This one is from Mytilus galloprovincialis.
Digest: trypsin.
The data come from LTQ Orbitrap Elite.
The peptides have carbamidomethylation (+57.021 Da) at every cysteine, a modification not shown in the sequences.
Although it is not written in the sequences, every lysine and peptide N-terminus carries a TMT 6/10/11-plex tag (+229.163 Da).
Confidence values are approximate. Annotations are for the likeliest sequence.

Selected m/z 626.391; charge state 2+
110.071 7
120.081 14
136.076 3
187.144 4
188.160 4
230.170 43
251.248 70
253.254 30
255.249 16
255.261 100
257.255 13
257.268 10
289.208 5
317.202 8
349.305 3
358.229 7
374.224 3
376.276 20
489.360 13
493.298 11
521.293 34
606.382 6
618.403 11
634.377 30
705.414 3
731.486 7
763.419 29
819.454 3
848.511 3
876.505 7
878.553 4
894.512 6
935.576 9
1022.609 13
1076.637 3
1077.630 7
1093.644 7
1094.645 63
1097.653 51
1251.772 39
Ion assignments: 376.28 (y1) | 489.36 (y2) | 618.40 (y3) | 731.49 (y4) | 878.55 (y5) | 935.58 (y6) | 317.20 (b1) | 374.22 (b2) | 521.29 (b3) | 634.38 (b4) | 763.42 (b5) | 876.51 (b6) | 289.21 (a1) | 493.30 (a3) | 606.38 (a4) | 848.51 (a6) | 1251.77 (precursor) | 120.08 (immonium F) | 230.17 (tag ion)
Suggested sequence: SGFLELK 0.99
Modified residues: only the fixed ones | Chemical formula: C53[13C]8H100N10[15N]2O15 | Monoisotopic mass: 1250.7640 Da | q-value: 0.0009 | From protein: Talin (MGAL_10B081162, A0A8B6F0P5) | Protein positions: 260-266 | Order not shown by the fragments: none